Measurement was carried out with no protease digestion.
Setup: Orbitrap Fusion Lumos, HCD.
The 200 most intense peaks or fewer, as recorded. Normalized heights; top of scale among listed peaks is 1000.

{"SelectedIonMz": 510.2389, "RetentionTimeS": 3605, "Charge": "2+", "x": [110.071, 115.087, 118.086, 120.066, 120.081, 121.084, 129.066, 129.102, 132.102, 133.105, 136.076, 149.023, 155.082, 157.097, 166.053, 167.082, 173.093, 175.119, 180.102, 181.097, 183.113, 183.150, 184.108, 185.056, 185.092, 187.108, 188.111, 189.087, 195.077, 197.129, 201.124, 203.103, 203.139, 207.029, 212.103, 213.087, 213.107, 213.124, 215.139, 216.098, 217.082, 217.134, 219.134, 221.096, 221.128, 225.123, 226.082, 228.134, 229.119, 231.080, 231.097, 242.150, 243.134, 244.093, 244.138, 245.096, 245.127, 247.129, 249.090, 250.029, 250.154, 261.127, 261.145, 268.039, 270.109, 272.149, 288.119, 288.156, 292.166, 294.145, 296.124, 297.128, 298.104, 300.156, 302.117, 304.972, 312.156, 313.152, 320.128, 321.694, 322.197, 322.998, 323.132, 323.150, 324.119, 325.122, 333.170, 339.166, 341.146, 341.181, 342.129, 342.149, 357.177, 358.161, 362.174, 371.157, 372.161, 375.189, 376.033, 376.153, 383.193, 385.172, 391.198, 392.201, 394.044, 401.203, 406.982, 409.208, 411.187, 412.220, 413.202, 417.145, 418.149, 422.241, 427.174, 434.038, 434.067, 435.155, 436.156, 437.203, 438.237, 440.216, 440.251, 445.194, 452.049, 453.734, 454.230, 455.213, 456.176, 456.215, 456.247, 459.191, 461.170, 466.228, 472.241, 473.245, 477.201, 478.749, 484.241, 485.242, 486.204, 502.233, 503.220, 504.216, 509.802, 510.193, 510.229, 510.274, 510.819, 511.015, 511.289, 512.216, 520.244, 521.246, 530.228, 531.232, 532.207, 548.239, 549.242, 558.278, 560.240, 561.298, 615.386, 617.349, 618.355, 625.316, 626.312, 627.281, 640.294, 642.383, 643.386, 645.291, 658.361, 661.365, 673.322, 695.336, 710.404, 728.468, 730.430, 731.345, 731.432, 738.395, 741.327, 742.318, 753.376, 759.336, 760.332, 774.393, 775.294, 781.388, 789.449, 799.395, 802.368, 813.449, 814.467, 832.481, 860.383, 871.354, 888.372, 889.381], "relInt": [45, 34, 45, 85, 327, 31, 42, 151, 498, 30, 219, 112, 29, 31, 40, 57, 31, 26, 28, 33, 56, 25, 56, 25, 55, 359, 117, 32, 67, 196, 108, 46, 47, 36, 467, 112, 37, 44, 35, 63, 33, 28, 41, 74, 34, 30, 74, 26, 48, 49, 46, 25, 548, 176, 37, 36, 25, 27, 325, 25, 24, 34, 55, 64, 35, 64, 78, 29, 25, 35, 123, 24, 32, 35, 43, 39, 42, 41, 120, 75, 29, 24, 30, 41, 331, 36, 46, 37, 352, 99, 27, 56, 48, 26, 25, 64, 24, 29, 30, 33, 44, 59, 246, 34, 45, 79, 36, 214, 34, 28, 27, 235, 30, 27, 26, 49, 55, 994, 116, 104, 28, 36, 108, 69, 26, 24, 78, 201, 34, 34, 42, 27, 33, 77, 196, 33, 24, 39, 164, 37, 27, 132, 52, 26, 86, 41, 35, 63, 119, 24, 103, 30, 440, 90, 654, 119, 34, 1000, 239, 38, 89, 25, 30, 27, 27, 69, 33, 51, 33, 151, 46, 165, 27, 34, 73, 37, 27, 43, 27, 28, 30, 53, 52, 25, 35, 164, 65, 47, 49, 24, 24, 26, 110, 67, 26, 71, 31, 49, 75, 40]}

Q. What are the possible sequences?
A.
  M(+15.99)TADLPNEL: confident

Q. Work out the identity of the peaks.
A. 132.102 -> y(1) | 133.105 -> y(1) iso1 | 155.082 -> int(TA-H2O) | 173.093 -> int(TA) | 184.108 -> int(PN-CO) | 185.092 -> b(2)-CH4SO | 201.124 -> int(DL-CO) | 212.103 -> int(PN) | 213.107 -> int(PN) iso1 | 216.098 -> int(NE-CO) | 221.096 -> a(2) | 226.082 -> int(NE-H2O) | 229.119 -> int(DL) | 231.080 -> b(2)-H2O | 243.134 -> y(2)-H2O | 244.093 -> int(NE) | 244.138 -> y(2)-H2O iso1 | 245.096 -> int(NE) iso1 | 249.090 -> b(2) | 261.145 -> y(2) | 270.109 -> int(TAD-H2O) | 288.119 -> int(TAD) | 300.156 -> int(ADL) | 302.117 -> b(3)-H2O | 320.128 -> b(3) | 341.146 -> int(PNE) | 342.149 -> int(PNE) iso1 | 357.177 -> y(3)-H2O | 358.161 -> y(3)-NH3 | 371.157 -> b(4)-CH4SO | 372.161 -> b(4)-CH4SO iso1 | 375.189 -> y(3) | 401.203 -> int(TADL) | 417.145 -> b(4)-H2O | 418.149 -> b(4)-H2O iso1 | 435.155 -> b(4) | 436.156 -> b(4) iso1 | 440.216 -> int(DLPN) | 454.230 -> y(4)-H2O | 455.213 -> y(4)-NH3 | 456.215 -> y(4)-NH3 iso1 | 472.241 -> y(4) | 473.245 -> y(4) iso1 | 484.241 -> b(5)-CH4SO | 485.242 -> b(5)-CH4SO iso1 | 520.244 -> a(5) | 521.246 -> a(5) iso1 | 530.228 -> b(5)-H2O | 531.232 -> b(5)-H2O iso1 | 548.239 -> b(5) | 549.242 -> b(5) iso1 | 627.281 -> b(6)-H2O | 645.291 -> b(6) | 695.336 -> b(7)-CH4SO | 731.345 -> a(7) | 741.327 -> b(7)-H2O | 753.376 -> y(7)-H2O | 759.336 -> b(7) | 860.383 -> a(8) | 871.354 -> b(8)-NH3 | 888.372 -> b(8) | 889.381 -> b(8) iso1

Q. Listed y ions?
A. y1, y2, y3 and y4.

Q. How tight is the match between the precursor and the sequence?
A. Calculated m/z: 510.2393; error: -0.8 ppm.

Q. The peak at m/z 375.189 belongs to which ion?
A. Peak at m/z 375.189, assigned y(3): the last 3 residues (NEL), charge 1+.